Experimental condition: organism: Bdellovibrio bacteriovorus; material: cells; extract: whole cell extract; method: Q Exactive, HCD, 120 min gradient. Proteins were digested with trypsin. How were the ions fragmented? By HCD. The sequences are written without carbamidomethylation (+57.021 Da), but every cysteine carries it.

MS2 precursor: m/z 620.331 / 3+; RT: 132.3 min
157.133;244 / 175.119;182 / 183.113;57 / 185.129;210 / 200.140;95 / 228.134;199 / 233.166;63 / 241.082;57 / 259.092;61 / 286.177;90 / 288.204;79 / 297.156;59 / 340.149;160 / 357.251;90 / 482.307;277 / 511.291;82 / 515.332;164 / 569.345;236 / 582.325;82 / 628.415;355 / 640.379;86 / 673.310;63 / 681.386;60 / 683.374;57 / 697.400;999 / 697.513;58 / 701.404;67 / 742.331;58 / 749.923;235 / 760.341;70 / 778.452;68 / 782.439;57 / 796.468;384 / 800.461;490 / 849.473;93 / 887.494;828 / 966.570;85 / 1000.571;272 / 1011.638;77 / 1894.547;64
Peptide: ATEEELSVLSGDLNLLR, confident
Formula: C79H135N21O30
Calculated monoisotopic mass: 1857.9684 Da
Intensity explained: 37%
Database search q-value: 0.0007
Stretches of unproven order: A1-L6, G11-D12, N14-L15
Peak annotations:
  887.49 y8
  800.46 y7
  628.42 y5
  1000.57 y9
  175.12 y1
  515.33 y4
  288.20 y2
  760.34 b7
  673.31 b6
  742.33 b7-H2O